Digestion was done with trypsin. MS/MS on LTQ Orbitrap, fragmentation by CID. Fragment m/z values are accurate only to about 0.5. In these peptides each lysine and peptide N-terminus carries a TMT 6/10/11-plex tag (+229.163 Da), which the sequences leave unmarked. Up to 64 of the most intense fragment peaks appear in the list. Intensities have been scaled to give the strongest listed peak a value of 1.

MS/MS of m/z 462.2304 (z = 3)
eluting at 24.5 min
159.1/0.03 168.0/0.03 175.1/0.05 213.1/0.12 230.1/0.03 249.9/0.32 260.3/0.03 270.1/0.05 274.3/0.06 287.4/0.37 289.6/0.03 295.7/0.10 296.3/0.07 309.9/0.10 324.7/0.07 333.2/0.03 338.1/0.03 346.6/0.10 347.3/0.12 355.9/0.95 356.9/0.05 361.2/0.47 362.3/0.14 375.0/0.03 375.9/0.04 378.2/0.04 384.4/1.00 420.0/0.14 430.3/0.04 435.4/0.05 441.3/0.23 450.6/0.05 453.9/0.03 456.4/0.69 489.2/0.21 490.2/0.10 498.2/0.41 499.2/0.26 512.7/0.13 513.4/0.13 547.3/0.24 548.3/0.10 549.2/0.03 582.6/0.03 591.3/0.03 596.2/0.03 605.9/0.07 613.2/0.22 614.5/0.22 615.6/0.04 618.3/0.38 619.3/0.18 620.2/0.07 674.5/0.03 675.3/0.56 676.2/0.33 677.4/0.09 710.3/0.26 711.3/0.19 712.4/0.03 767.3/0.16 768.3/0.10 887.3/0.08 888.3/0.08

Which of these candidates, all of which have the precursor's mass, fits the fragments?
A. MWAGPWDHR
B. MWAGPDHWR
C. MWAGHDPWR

Choice B, MWAGPDHWR. Matching b and y ions: 13 for A, 16 for B and 14 for C.

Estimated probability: 99%
Peak annotations: y6^2 (384.4) | y5^2 (355.9) | precursor-H2O^3 (456.4) | b4 (675.3) | y2 or b1 (361.2) | y3 (498.2) | b3 (618.3) | y3^2 (249.9) | y5 (710.3) | b2 (547.3) | y4 (613.2) | b3+i (619.3) | y6 (767.3) | y7^2 (420.0) | y8^2 or b7^2 (512.7) | b2+i (548.3) | b3^2 (309.9) | b6 (887.3) | b8^2 (605.9) | y1 (175.1) | immonium W (159.1) | b4^2 (338.1) | a1 (333.2) | y4-NH3 (596.2)